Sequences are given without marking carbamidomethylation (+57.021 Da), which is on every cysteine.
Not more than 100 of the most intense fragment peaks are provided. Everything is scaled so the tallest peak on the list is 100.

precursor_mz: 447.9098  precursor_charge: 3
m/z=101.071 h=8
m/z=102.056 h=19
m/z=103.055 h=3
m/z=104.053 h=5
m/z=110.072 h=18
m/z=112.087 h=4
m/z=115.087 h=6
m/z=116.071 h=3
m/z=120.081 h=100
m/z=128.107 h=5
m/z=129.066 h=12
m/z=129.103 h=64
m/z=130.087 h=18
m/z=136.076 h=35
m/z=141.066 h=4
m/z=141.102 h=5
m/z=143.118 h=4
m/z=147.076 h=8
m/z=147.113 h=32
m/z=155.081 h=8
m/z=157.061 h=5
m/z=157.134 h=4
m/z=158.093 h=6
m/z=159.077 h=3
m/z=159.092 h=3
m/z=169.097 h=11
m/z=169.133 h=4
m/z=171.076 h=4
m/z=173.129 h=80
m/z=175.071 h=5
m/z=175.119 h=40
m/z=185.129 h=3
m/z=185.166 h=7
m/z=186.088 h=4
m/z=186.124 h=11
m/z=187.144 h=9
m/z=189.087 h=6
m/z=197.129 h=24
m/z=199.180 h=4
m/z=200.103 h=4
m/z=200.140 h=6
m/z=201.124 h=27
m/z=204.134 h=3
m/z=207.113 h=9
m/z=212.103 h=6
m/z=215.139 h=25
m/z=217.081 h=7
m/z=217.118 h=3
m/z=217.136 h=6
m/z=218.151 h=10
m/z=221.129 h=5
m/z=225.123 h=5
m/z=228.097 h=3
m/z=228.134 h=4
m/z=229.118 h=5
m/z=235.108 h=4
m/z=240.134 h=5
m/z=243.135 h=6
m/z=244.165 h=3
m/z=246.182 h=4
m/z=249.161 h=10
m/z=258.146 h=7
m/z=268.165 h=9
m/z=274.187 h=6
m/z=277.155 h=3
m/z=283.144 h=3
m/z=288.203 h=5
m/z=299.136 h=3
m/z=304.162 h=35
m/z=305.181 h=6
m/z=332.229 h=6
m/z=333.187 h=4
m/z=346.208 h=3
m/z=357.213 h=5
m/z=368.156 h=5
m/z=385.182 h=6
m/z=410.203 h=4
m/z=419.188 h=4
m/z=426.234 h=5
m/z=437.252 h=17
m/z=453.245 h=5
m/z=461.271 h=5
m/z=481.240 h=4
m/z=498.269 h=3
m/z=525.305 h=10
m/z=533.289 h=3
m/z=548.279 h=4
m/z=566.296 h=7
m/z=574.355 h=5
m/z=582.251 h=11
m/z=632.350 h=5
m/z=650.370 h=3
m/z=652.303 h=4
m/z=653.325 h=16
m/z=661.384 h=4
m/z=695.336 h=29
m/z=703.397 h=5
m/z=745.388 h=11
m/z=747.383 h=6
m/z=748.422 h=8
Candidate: AGAANIVPNSTGAAK
Posterior probability: 0.90
Other contenders: -
Chemical formula: C56H96N18O20; Precursor error: +2.0 ppm; Bond coverage: 8 of 14
Ions assigned: 101.071 [a2], 129.066 [b2], 129.103 [y1-H2O], 130.087 [y1-NH3], 147.113 [y1], 200.103 [b3], 200.140 [y2-H2O], 201.124 [y2-NH3], 218.151 [y2], 346.208 [y4], 368.156 [b5-NH3], 385.182 [b5], 481.240 [b6-NH3], 498.269 [b6], 745.388 [y8]

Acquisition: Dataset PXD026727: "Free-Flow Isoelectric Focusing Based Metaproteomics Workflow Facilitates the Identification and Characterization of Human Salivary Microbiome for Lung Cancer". Proteolytic enzyme: trypsin. Instrument: Q Exactive Plus (fragmentation by HCD).